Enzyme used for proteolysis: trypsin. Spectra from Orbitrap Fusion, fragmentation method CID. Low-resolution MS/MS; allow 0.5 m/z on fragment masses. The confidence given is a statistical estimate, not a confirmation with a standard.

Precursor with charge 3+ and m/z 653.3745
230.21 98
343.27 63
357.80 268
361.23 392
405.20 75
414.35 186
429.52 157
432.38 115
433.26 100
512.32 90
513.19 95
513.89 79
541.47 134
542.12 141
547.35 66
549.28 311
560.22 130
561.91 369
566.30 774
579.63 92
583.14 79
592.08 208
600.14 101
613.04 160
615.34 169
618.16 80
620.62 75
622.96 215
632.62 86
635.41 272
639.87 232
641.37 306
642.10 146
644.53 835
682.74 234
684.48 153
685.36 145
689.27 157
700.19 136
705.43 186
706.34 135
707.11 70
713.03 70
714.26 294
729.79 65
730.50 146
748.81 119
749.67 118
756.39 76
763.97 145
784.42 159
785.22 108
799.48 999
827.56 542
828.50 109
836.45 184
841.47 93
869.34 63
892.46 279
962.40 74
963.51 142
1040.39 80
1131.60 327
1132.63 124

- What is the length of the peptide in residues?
  Residue count: 15.

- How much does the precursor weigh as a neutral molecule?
  The expression (m/z − 1.00728) × 3 evaluates to 1957.102 Da.

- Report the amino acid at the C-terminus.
  Arginine (R).

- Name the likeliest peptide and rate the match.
  [TMT6plex]-SAQVVLPVVFEQAWR
Reliability: near certain
Other contenders: none in contention

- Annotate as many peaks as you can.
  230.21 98 ?
343.27 63 y2-H2O
357.80 268 ?
361.23 392 y2
405.20 75 ?
414.35 186 ?
429.52 157 ?
432.38 115 y3
433.26 100 ?
512.32 90 b8²⁺
513.19 95 ?
513.89 79 ?
541.47 134 ?
542.12 141 ?
547.35 66 ?
549.28 311 ?
560.22 130 y4
561.91 369 b9²⁺
566.30 774 y9²⁺
579.63 92 ?
583.14 79 ?
592.08 208 ?
600.14 101 ?
613.04 160 ?
615.34 169 b4
618.16 80 ?
620.62 75 ?
622.96 215 y10²⁺
632.62 86 ?
635.41 272 b10²⁺
639.87 232 ?
641.37 306 ?
642.10 146 ?
644.53 835 ?
682.74 234 ?
684.48 153 ?
685.36 145 ?
689.27 157 y5
700.19 136 b11²⁺
705.43 186 ?
706.34 135 ?
707.11 70 ?
713.03 70 y12-H2O²⁺
714.26 294 ?
729.79 65 ?
730.50 146 ?
748.81 119 ?
749.67 118 ?
756.39 76 ?
763.97 145 b12²⁺
784.42 159 ?
785.22 108 ?
799.48 999 b13²⁺
827.56 542 b6
828.50 109 b6 isotope
836.45 184 y6
841.47 93 ?
869.34 63 ?
892.46 279 b14²⁺
962.40 74 ?
963.51 142 ?
1040.39 80 ?
1131.60 327 y9
1132.63 124 y9 isotope

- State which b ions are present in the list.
  b4, b6, b8, b9, b10, b11, b12, b13 and b14.